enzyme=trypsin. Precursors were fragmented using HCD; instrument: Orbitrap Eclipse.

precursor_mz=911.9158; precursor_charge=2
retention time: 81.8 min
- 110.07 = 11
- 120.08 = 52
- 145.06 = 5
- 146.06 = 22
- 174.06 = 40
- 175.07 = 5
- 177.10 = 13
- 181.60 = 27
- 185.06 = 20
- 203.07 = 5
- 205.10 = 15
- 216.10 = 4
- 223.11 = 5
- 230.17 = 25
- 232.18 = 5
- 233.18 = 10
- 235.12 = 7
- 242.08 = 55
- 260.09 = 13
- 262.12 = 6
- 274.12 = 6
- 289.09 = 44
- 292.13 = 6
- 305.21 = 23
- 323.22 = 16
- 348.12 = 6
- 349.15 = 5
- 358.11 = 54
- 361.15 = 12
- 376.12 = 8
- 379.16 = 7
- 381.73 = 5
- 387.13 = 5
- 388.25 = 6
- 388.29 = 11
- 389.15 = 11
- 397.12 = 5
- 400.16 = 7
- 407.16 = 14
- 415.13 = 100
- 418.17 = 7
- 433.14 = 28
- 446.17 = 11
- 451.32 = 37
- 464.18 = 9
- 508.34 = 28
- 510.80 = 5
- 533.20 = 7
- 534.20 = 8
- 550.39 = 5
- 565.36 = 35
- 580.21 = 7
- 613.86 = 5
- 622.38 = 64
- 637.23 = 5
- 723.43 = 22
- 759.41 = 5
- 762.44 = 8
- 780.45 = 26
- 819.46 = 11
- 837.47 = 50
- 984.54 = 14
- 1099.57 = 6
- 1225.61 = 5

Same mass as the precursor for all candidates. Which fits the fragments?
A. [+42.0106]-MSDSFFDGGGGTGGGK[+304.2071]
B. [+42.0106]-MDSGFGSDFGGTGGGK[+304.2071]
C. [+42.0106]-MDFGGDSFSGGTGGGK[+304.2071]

Answer: B
Matches among the b and y ions: 9 for A, 15 for B and 9 for C.

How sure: confident
Assigned peaks:
b4-H2O	415.13
y4	622.38
internal DSG-H2O	242.08
b3-H2O	358.11
Imm-F	120.08
y7	837.47
b2	289.09
b1	174.06
y1	451.32
y3	565.36
y2	508.34
b4	433.14
y6	780.45
whole tag	305.21
a1	146.06
y5	723.43
internal DS-H2O	185.06
internal GF	205.10
y8	984.54
internal DSGF	407.16
internal GF-CO	177.10
internal DSG	260.09
y7-H2O	819.46
y6-H2O	762.44
b3	376.12
b5	580.21
y9	1099.57
internal GFG	262.12
a3	348.12
internal SGF	292.13
internal SGF-H2O	274.12
b6	637.23
internal DS-CO	175.07
y11-H2O	1225.61
internal SG	145.06
internal DS	203.07
internal SGFG	349.15
internal GGT	216.10